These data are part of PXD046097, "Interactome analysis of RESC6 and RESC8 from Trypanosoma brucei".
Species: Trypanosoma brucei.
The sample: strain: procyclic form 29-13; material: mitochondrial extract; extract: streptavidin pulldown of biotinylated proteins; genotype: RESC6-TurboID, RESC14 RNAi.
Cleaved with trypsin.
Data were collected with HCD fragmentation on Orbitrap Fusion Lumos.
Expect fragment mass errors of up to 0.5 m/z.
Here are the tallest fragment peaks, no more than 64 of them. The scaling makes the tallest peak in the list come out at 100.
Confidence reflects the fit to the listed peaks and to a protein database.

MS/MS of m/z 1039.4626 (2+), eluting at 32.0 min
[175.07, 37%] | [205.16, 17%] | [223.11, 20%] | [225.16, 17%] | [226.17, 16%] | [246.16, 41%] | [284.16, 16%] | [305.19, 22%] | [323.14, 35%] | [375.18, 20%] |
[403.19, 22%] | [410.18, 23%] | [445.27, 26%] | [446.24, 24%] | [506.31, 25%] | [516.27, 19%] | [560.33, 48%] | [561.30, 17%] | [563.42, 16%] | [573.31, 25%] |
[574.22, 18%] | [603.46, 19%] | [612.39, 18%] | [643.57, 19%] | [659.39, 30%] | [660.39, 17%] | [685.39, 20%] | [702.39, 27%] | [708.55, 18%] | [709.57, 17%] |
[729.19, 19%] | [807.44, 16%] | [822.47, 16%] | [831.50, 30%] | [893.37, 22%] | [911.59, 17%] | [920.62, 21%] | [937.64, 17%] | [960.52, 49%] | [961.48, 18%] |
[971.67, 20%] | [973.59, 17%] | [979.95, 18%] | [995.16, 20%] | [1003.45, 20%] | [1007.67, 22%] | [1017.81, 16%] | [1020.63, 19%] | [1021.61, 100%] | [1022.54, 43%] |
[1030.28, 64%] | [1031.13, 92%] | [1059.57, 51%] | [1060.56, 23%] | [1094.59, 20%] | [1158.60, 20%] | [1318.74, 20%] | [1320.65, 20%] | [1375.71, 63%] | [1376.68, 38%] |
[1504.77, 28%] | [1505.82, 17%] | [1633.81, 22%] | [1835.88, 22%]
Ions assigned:
175.07 y1
403.19 y4
516.27 y5
573.31 y6
702.39 y7
831.50 y8
960.52 y9
1059.57 y10
1158.60 y11
1318.74 y12
1375.71 y13
1504.77 y14
1633.81 y15
1835.88 y17
445.27 b4
225.16 b2-H2O
685.39 b6-H2O or y7-NH3
1030.28 precursor-H2O 2+
961.48 y9 M+1
1060.56 y10 M+1
1505.82 y14 M+1
Possible sequences: {"KNSDEEGC[+57.0215]VVEEEGLGGNR": 0.99}
Modifications: carbamidomethylation on C8
Calculated mass: 2076.9018 Da
Precursor error: +4.2 ppm
Bonds covered: 14 of 18
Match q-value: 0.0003
Source protein: DUF7759 domain-containing protein (Tb04.3M17.610, Q584J4)
Protein positions: 1166-1184
Taxon: Trypanosoma brucei
Residues the ladder does not order: K1-N2, S3-D4, G16-N18